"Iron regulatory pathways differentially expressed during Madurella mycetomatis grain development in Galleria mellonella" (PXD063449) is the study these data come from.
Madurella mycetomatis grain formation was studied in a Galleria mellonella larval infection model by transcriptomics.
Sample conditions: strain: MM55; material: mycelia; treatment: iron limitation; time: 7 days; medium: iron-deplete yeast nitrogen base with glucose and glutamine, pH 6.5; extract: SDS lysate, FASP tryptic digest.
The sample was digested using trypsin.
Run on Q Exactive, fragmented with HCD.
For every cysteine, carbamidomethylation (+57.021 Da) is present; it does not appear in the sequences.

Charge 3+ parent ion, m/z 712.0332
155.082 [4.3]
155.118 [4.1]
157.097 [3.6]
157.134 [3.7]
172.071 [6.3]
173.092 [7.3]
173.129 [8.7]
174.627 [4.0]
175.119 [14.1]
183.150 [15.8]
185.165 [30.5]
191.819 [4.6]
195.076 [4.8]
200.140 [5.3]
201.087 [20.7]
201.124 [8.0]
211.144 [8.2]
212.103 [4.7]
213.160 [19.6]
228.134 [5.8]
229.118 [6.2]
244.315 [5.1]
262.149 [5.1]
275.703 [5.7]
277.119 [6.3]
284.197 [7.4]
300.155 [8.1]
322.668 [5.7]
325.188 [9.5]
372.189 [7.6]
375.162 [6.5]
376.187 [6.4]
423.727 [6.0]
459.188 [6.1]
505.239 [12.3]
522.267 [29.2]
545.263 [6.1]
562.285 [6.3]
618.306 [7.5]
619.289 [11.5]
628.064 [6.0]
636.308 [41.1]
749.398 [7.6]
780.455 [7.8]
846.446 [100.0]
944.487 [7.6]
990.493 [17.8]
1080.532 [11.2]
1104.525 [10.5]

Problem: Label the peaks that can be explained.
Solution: 175.119 y(1) +R, 262.149 y(2) +S, 522.267 y(4) +PY, 636.308 y(5) +N, 749.398 y(6) +I, 846.446 y(7) +P, 423.727 y(7)^2, 990.493 y(9) +GS, 213.160 b(2) +VL, 284.197 b(3) +A, 505.239 y(4)-NH3, 618.306 y(5)-H2O, 619.289 y(5)-NH3, 185.165 a(2), 172.071 internal NG, 173.092 internal AE-CO, 183.150 internal PI-CO, 200.140 internal IN-CO, 201.087 internal AE, 201.124 internal LD-CO, 211.144 internal PI, 212.103 internal NP, 228.134 internal IN, 229.118 internal LD, 277.119 internal EF, 325.188 internal PIN, 372.189 internal INGS, 376.187 internal FLD

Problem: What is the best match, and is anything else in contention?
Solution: VLAEEFLDINGSPINPYSR
Certainty: 99%

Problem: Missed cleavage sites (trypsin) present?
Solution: No.

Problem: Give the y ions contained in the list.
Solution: y1, y2, y4, y5, y6, y7 and y9.

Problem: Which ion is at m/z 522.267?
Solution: That's y(4) at m/z 522.267, in other words the last 4 residues (PYSR), charge 1+.